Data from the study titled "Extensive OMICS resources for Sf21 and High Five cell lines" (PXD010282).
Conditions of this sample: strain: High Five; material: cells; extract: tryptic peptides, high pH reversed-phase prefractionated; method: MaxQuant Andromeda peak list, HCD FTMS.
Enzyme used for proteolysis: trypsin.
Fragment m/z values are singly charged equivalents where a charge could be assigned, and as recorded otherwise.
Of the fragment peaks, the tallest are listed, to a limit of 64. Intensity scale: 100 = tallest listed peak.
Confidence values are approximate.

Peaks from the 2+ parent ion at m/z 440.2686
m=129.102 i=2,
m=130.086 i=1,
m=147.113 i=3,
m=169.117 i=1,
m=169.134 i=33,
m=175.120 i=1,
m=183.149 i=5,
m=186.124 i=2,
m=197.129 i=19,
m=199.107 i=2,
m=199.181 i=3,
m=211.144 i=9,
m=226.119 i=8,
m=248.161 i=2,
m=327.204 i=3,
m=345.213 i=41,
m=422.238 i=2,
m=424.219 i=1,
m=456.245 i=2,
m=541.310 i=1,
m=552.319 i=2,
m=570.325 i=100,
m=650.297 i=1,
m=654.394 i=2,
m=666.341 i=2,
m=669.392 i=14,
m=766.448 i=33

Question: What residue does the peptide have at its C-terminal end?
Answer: Lysine, written K.

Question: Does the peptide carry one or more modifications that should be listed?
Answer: None.

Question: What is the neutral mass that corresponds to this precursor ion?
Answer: Evaluating 2 × (m/z − 1.00728) gives 878.523 Da.

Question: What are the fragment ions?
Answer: y1-H2O 129.102, y1-NH3 130.086, y1 147.113, internal PV-CO 169.134, a2 183.149, internal PV 197.129, internal PT 199.107, b2 211.144, internal PQ 226.119, y2 248.161, y3-H2O 327.204, y3 345.213, internal PVPQ 422.238, internal PQPT 424.219, y4-NH3 456.245, y5-H2O 552.319, y5 570.325, y6 669.392, y7 766.448

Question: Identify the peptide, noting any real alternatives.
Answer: IPVPQPTK
Posterior probability: 99%